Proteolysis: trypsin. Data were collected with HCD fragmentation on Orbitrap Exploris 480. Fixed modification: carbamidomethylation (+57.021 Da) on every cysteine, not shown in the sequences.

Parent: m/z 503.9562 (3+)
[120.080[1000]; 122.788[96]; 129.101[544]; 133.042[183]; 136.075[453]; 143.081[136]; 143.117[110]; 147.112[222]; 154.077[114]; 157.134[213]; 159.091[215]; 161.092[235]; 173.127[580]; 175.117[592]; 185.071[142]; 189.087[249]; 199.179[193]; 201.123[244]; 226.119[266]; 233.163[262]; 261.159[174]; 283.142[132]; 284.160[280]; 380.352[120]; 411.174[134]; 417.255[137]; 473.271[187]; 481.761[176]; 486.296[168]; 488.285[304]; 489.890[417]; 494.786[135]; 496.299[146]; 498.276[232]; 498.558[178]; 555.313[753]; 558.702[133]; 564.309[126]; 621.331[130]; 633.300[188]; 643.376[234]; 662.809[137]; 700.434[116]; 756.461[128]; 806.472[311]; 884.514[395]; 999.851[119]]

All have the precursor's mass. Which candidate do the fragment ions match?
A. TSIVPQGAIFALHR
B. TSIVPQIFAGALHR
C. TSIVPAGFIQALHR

Pick A, TSIVPQGAIFALHR. The b and y ion matches total 7 for A, 5 for B and 5 for C.

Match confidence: 0.99
Fragment matches:
* 175.117 = y1
* 496.299 = y4
* 643.376 = y5
* 756.461 = y6
* 884.514 = y8
* 555.313 = y10++
* 189.087 = b2
* 284.160 = b3-H2O
* 161.092 = a2
* 498.276 = precursor-NH3+++
* 283.142 = int PQG
* 120.080 = Imm-F